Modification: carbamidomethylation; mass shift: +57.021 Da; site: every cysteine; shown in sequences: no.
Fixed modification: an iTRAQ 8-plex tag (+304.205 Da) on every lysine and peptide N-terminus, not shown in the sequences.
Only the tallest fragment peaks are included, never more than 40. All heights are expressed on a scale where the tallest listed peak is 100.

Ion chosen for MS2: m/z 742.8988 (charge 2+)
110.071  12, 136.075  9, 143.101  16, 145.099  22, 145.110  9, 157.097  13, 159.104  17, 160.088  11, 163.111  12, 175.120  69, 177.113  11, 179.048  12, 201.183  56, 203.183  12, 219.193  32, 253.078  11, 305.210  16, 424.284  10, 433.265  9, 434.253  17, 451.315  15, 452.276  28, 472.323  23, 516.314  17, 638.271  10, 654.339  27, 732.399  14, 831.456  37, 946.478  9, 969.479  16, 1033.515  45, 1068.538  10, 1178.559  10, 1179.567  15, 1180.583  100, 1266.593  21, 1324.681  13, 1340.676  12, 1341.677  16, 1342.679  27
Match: FSDVSEVIER - 99%
Mods: only the fixed ones; Intensity explained: 35%; From protein: Aldehyde dehydrogenase domain-containing protein (C7M84_011281, A0A423T1K3); Position in protein: 433-442; Taxon: Penaeus vannamei; Neutral mass: 1483.783 Da; Residues whose order the peaks leave open: S5-E6, I8-E9
Matched peaks: 175.12 = y1; 305.21 = cleaved tag; 424.28 = a1; 452.28 = b1; 516.31 = y4; 654.34 = b3; 732.40 = y6; 831.46 = y7; 946.48 = y8; 969.48 = b6; 1033.52 = y9; 1068.54 = b7

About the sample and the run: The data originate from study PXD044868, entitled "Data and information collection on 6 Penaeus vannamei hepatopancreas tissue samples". Origin (species): Penaeus vannamei. Conditions of this sample: material: hepatopancreas; treatment: white spot syndrome virus infection; time: 12 h post infection. Protein digestion was performed with trypsin. Analysis was carried out on Q Exactive HF.